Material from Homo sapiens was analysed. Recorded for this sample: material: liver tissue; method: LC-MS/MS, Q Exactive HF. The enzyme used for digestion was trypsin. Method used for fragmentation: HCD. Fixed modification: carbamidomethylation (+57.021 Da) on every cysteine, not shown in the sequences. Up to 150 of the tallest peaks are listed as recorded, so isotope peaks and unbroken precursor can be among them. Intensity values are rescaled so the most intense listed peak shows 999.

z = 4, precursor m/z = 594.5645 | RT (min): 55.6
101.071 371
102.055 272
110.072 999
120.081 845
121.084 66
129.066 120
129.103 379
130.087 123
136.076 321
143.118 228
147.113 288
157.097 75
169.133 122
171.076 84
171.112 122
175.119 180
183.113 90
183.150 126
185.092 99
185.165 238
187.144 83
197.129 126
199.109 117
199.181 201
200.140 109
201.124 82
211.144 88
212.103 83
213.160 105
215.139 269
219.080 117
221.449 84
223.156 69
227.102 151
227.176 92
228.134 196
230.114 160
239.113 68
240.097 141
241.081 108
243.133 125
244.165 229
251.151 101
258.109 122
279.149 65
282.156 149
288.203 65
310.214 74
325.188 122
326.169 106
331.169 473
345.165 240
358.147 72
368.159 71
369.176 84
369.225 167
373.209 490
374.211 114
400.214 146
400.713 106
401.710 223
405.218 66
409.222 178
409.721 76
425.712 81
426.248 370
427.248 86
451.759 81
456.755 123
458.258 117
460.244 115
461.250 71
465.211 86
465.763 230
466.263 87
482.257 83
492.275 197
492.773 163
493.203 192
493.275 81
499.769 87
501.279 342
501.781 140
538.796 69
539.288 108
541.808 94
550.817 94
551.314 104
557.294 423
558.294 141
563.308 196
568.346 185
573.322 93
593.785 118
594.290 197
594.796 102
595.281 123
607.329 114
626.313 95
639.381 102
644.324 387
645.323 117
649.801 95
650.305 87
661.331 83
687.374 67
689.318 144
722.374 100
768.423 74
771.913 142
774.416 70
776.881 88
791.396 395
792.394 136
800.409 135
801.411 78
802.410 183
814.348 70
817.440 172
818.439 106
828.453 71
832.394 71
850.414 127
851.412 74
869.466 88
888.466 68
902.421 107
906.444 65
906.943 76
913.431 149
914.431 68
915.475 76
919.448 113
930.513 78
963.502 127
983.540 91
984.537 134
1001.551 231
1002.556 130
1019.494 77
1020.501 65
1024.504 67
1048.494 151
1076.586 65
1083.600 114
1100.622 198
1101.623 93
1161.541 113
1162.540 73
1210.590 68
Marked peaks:
147.113,y1
373.209,y3
460.244,y4
557.294,y5
279.149,y5^2
644.324,y6
791.396,y7
919.448,y8
1048.494,y9
228.134,b2
817.440,b7
409.222,b7^2
930.513,b8
465.763,b8^2
1001.551,b9
501.279,b9^2
1100.622,b10
550.817,b10^2
129.103,y1-H2O
130.087,y1-NH3
539.288,y5-H2O
626.313,y6-H2O
902.421,y8-NH3
800.409,b7-NH3
400.214,b7-H2O^2
456.755,b8-H2O^2
983.540,b9-H2O
984.537,b9-NH3
492.275,b9-H2O^2
1083.600,b10-NH3
541.808,b10-H2O^2
101.071,a1
200.140,a2
143.118,AV-CO internal
157.097,SP-CO internal
171.112,AV internal
185.092,SP internal
185.165,VI-CO internal
199.109,PE-CO internal
212.103,PN internal
213.160,VI internal
223.156,IH-CO internal
227.102,PE internal
230.114,QE-CO internal
240.097,QE-H2O internal
251.151,IH internal
258.109,QE internal
369.176,SPSP internal
102.055,immonium E
110.072,immonium H
120.081,immonium F
121.084,immonium F iso1
374.211,y3 iso1
400.713,b7-H2O^2 iso1
409.721,b7^2 iso1
461.250,y4 iso1
466.263,b8^2 iso1
492.773,b9-H2O^2 iso1
493.275,b9-H2O^2 iso2
501.781,b9^2 iso1
551.314,b10^2 iso1
558.294,y5 iso1
645.323,y6 iso1
792.394,y7 iso1
801.411,b7-NH3 iso1
818.439,b7 iso1
1002.556,b9 iso1
1101.623,b10 iso1
Possible sequences:
* QVIHPNQIAVVQEQFSPSPEK - 99%
Modified residues: none
Formula: C106H167N29O33
Monoisotopic mass: 2374.2281 Da
Bond coverage: 13 of 20
Source protein: Citramalyl-CoA lyase, mitochondrial (CLYBL, Q8N0X4)
Residues: 270-290
Taxon: Homo sapiens
Neutral mass: 2374.229 Da